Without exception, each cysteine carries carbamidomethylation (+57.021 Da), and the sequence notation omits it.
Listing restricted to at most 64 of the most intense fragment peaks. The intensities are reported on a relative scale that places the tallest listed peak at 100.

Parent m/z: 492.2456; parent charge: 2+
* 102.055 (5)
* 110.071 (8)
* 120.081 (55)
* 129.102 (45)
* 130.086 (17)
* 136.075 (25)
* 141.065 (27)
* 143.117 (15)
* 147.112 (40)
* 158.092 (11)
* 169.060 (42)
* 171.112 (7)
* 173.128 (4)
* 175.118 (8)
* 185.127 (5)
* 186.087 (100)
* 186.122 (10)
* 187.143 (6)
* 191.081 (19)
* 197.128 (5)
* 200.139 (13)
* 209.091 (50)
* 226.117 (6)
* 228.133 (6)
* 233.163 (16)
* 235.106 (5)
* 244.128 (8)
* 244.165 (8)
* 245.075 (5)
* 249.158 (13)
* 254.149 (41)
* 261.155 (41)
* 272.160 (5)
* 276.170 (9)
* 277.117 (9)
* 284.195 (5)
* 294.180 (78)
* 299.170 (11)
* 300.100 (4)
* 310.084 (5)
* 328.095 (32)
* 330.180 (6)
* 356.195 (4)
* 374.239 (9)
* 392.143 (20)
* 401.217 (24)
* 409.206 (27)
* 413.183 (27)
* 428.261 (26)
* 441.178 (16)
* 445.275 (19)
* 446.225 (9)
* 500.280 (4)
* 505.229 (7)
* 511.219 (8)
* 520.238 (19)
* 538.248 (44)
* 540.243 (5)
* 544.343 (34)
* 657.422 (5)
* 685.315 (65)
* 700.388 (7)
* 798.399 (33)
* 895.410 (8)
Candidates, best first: {"ANLFEDFK": 0.99}
Precursor mass error: +0.7 ppm
Share of listed intensity explained: 54%
Bonds covered: 6 of 7
Protein's organism: Dictyostelium discoideum
Precursor neutral mass: 982.477 Da
Order not fixed by the main ion series: A1-N2
Annotated peaks:
- imm E, 102.055
- imm F, 120.081
- y1-H2O, 129.102
- y1-NH3, 130.086
- y1, 147.112
- a2, 158.092
- b2-NH3, 169.060
- b2, 186.087
- NL-CO internal, 200.139
- NL internal, 228.133
- ED internal, 245.075
- y2-H2O, 276.170
- FE internal, 277.117
- y2, 294.180
- b3, 299.170
- FED internal, 392.143
- y3, 409.206
- LFED internal, 505.229
- y4-H2O, 520.238
- y4, 538.248
- y5, 685.315
- y6, 798.399
- y7-NH3, 895.410

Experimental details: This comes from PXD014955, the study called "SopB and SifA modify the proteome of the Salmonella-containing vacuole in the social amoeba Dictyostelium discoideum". Organisms in this study: Dictyostelium discoideum and Salmonella enterica subsp. enterica serovar Typhimurium str. 14028S. Recorded for this sample: fraction: gel slice 6. Protein digestion was performed with trypsin. The fragmentation method was HCD, and the measurements were made on Q Exactive.